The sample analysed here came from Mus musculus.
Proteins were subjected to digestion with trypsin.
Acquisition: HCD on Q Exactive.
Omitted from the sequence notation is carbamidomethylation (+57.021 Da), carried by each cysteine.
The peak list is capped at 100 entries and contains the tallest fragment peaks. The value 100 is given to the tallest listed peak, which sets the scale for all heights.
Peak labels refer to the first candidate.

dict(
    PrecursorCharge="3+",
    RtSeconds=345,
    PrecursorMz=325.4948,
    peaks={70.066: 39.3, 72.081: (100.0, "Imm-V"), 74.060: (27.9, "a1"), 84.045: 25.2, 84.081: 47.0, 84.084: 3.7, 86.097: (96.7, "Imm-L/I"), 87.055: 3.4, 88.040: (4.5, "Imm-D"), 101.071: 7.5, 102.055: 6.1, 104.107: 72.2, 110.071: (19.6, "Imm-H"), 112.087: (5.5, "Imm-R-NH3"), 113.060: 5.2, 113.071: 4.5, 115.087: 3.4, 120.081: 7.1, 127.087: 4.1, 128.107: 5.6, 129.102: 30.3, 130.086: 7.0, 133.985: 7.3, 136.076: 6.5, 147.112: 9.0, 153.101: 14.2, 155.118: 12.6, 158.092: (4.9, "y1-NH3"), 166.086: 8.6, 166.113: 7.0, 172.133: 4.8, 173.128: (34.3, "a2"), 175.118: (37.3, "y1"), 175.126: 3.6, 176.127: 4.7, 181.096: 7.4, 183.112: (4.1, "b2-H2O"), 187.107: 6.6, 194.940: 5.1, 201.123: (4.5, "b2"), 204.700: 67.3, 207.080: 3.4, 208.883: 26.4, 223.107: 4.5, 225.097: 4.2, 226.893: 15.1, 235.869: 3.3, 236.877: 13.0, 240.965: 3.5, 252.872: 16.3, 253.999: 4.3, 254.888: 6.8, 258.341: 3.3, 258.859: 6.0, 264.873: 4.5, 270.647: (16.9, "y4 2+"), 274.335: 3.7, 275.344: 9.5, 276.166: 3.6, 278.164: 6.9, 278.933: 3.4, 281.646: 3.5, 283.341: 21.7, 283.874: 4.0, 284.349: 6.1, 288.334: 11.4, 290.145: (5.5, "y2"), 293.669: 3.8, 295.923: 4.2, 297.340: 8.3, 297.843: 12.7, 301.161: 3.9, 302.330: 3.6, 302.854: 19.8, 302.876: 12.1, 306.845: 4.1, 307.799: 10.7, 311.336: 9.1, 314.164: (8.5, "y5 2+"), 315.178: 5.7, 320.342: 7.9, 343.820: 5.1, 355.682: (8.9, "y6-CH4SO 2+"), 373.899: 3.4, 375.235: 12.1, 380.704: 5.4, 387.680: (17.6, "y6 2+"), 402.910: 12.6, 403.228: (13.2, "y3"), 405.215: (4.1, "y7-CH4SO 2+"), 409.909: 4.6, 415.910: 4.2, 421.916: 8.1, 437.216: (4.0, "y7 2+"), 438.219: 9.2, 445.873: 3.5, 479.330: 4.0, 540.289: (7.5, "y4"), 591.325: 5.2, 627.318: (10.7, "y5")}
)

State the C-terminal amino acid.
That is arginine (R).

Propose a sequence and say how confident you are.
TVM[+15.9949]SHLDR
Reliability: near certain, 99%